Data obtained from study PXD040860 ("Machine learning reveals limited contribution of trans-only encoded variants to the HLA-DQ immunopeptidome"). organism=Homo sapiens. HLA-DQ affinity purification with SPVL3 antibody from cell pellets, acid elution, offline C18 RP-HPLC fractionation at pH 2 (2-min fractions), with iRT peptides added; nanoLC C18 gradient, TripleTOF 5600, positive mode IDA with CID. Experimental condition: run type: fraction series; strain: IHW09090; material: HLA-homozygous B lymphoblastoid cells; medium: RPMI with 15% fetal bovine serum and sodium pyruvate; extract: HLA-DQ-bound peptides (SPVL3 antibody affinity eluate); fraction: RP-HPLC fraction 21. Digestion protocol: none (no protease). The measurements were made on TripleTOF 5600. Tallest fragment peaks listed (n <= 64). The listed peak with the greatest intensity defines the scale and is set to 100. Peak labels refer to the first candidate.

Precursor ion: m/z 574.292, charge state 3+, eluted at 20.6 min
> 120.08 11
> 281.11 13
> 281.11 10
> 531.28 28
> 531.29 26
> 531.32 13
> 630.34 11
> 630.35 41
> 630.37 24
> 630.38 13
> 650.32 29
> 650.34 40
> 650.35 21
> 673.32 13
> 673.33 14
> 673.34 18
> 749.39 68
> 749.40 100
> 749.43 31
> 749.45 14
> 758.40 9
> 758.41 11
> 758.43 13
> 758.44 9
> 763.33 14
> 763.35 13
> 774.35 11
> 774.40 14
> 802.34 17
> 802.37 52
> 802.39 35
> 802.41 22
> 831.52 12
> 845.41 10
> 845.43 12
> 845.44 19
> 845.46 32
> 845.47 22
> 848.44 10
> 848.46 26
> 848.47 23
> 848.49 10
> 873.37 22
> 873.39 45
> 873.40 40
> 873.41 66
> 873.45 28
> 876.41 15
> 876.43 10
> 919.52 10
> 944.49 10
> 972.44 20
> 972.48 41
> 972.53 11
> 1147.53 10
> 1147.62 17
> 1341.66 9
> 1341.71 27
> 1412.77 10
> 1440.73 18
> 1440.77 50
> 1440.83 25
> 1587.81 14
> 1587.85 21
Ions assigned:
y2 +FD: 281.11
y5 +NRV: 650.32
y6 +V: 749.39
y7 +V: 848.46
b7: 673.33
b8 +E: 802.37
b9 +A: 873.40
b10 +V: 972.48
b13 +VNR: 1341.71
b14 +V: 1440.77
b15 +F: 1587.81
y13-17^2: 673.34
a9: 845.41
a14: 1412.77
immonium F: 120.08
Top candidate: DSRVSAGEAVVNRVFD (99%)
Mods: none
Elemental formula: C72H117N23O26
Theoretical neutral mass: 1719.8540 Da
Bonds covered: 8 of 15
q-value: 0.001
From protein: Proteasome subunit beta type-9 (PSMB9, P28065)
Position in protein: 37-52
Taxon: Homo sapiens
Precursor neutral mass: 1719.854 Da